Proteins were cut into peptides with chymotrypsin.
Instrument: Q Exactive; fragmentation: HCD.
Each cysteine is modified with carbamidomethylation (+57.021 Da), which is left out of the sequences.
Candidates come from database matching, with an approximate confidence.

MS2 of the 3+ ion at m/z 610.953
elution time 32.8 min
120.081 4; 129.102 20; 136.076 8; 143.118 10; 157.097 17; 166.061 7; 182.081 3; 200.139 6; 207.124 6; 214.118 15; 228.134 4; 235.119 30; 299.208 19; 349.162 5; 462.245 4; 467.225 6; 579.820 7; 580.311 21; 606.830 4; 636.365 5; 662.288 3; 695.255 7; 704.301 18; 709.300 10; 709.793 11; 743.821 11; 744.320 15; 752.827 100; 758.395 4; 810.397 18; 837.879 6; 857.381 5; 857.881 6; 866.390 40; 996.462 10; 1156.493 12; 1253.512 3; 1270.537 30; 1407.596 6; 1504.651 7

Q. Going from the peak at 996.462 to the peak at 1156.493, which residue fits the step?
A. Here the gap is 160.031, a match for cysteine (C) with carbamidomethylation with its residue mass of 160.031.

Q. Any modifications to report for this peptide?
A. No reportable modification.

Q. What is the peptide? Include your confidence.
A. VGGIPHNCGETELREY
How sure: 0.99
Competing matches: none close

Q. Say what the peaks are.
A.
mz,ion
182.08,y1
467.23,y3
580.31,y4
810.40,y6
996.46,y8
1156.49,y9
1270.54,y10
1407.60,y11
704.30,y11++
1504.65,y12
752.83,y12++
837.88,y14++
866.39,y15++
157.10,b2
214.12,b3
1253.51,y10-NH3
743.82,y12-H2O++
744.32,y12-NH3++
857.38,y15-H2O++
857.88,y15-NH3++
129.10,a2
207.12,internal PH-CO
228.13,internal GGI
235.12,internal PH
349.16,internal PHN
462.25,internal IPHN
695.26,internal PHNCGE
136.08,imm(Y)

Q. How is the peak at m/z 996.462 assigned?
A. m/z 996.462 is identified as y8, representing the last 8 residues (GETELREY), charge 1+.

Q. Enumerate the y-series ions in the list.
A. y1, y3, y4, y6, y8, y9, y10, y11, y12, y14 and y15.

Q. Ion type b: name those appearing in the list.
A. b2 and b3.